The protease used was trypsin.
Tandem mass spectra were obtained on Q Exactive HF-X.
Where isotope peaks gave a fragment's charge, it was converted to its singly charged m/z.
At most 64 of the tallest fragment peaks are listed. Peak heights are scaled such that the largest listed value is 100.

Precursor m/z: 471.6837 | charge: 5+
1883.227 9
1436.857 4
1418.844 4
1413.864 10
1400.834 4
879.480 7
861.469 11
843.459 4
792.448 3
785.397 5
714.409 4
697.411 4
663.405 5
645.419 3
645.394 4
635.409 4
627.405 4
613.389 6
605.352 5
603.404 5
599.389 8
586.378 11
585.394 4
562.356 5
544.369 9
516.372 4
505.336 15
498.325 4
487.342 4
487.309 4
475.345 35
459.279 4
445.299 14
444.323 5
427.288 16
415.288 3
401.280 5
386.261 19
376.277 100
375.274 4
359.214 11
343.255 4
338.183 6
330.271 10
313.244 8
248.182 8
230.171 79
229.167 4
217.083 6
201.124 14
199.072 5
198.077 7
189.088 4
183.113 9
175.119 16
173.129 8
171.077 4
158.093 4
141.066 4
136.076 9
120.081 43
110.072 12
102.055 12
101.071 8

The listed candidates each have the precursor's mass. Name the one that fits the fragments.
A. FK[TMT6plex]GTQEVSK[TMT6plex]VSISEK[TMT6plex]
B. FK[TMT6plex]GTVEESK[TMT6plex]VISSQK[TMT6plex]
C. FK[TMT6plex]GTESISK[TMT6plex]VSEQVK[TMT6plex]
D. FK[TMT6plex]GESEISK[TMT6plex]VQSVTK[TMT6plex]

Final answer: C, FK[TMT6plex]GTESISK[TMT6plex]VSEQVK[TMT6plex].

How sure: 99%
Marked peaks:
* 376.277 = y1
* 475.345 = y2
* 603.404 = y3
* 505.336 = b2
* 562.356 = b3
* 663.405 = b4
* 792.448 = b5
* 879.480 = b6
* 1436.857 = b9
* 585.394 = y3-H2O
* 586.378 = y3-NH3
* 645.394 = b4-H2O
* 861.469 = b6-H2O
* 1418.844 = b9-H2O
* 635.409 = a4
* 544.369 = internal-SK[TMT6plex]V
* 645.419 = internal-SISK[TMT6plex]
* 101.071 = imm(Q)
* 102.055 = imm(E)
* 120.081 = imm(F)
* 230.171 = cleaved tag